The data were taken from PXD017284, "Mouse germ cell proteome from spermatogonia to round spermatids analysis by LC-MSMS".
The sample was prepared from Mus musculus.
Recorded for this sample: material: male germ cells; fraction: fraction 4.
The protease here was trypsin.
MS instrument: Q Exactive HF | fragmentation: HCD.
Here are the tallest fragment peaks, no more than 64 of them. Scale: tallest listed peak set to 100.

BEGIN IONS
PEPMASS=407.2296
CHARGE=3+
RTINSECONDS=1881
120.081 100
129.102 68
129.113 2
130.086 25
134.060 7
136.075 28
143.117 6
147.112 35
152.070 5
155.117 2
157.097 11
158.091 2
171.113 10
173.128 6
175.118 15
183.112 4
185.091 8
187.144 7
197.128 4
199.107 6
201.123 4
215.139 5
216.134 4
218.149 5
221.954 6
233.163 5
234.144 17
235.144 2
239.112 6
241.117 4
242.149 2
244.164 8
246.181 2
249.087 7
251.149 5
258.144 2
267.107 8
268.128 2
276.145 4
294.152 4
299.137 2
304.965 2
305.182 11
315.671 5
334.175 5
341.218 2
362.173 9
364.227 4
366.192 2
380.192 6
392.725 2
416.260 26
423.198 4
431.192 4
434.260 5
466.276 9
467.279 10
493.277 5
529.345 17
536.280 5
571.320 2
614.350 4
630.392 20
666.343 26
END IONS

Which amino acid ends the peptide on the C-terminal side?
Lysine, K.

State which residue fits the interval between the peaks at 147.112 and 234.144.
Spacing 87.032 -> serine (S), residue mass 87.032.

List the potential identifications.
GVHELLHTVSK (confidence 99%)

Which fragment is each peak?
* 129.102 = a2
* 130.086 = y1-NH3
* 147.112 = y1
* 157.097 = b2
* 216.134 = y2-H2O
* 234.144 = y2
* 276.145 = b3-H2O
* 294.152 = b3
* 380.192 = internal HEL
* 423.198 = b4
* 434.260 = y4
* 493.277 = internal HELL
* 536.280 = b5
* 571.320 = y5

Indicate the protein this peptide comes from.
DNA repair protein RAD51 homolog 2 (Rad51b, O35719), residues 48 to 58.